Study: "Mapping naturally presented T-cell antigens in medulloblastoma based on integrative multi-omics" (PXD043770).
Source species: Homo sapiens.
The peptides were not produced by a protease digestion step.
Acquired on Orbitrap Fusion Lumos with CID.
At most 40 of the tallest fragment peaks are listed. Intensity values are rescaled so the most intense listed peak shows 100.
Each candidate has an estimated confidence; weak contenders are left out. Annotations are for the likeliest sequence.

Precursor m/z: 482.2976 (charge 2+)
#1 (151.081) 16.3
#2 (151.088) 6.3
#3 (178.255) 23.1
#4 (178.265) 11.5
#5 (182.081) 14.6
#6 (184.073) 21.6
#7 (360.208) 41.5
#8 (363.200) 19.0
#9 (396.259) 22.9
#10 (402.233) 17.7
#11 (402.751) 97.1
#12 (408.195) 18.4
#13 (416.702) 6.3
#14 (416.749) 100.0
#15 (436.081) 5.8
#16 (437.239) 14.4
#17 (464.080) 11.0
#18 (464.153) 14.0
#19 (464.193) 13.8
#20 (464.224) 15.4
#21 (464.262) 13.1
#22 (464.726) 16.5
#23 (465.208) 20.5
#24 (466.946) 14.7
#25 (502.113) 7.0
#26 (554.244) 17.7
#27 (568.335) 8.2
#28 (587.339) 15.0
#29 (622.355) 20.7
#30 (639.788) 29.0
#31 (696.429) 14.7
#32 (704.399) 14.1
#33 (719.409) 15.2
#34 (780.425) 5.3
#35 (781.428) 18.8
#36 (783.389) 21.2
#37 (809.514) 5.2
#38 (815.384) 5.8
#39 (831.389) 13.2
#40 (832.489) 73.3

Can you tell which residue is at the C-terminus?
Residue: leucine or isoleucine (L/I).

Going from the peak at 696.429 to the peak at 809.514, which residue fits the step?
Subtraction gives 113.085, which matches the residue mass of leucine or isoleucine (L/I) (113.084).

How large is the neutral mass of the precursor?
It comes to 962.581 Da, via (m/z − 1.00728) × 2.

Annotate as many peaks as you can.
416.749: b8^2
832.489: b8
360.208: b7^2
396.259: b4
622.355: b6
719.409: b7
696.429: y6
437.239: internal PEPI
568.335: y5
809.514: y7

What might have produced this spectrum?
GPIKPEPIL
Estimated probability: 99%
Not ruled out: nothing close

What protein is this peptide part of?
Chromodomain-helicase-DNA-binding protein 8 (CHD8, Q9HCK8), residues 606 to 614.

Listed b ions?
b4, b6, b7 and b8.

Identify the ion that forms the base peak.
The ion b8^2 accounts for m/z 416.749: the first 8 residues (GPIKPEPI), charge 2+.

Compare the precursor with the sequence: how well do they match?
The theoretical m/z is 482.2973, which gives an error of +0.6 ppm.